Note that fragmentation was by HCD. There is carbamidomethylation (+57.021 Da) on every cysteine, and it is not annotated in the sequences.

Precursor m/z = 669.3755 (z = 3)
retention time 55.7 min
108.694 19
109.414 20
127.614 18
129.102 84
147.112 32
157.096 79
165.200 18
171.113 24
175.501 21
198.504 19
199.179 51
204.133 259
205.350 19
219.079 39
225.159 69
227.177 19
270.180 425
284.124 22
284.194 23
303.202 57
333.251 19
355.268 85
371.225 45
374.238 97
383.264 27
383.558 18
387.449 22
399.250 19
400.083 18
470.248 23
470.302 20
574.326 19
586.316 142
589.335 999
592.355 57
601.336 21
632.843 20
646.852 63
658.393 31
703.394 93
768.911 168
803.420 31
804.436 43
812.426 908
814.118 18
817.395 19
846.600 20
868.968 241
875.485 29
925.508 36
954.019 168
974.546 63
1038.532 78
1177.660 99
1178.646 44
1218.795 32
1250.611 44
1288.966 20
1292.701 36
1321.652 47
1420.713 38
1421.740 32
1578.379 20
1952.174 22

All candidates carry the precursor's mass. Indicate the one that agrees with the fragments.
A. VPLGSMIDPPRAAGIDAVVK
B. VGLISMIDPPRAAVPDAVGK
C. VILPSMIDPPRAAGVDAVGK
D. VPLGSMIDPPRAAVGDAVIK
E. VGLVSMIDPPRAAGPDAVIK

Answer: B
Counting the matched b and y ions gives 2 for A, 19 for B, 5 for C, 2 for D and 6 for E.

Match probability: 99%
Assigned peaks: 589.34 -> y12(2+), 812.43 -> y16(2+), 270.18 -> b3, 204.13 -> y2, 868.97 -> y17(2+), 954.02 -> y19(2+), 768.91 -> y15(2+), 586.32 -> y6, 1177.66 -> y12, 374.24 -> y4, 703.39 -> y14(2+), 355.27 -> a4, 129.10 -> a2, 157.10 -> b2, 646.85 -> y13(2+), 303.20 -> y3, 592.36 -> PPRAAV internal, 199.18 -> LI-CO internal, 371.23 -> GLIS internal, 219.08 -> SM internal, 1292.70 -> y13, 925.51 -> y18(2+), 147.11 -> y1, 803.42 -> y16-H2O(2+), 383.26 -> b4, 171.11 -> GL internal, 284.19 -> GLI internal, 284.12 -> PDA internal, 601.34 -> b6, 227.18 -> LI internal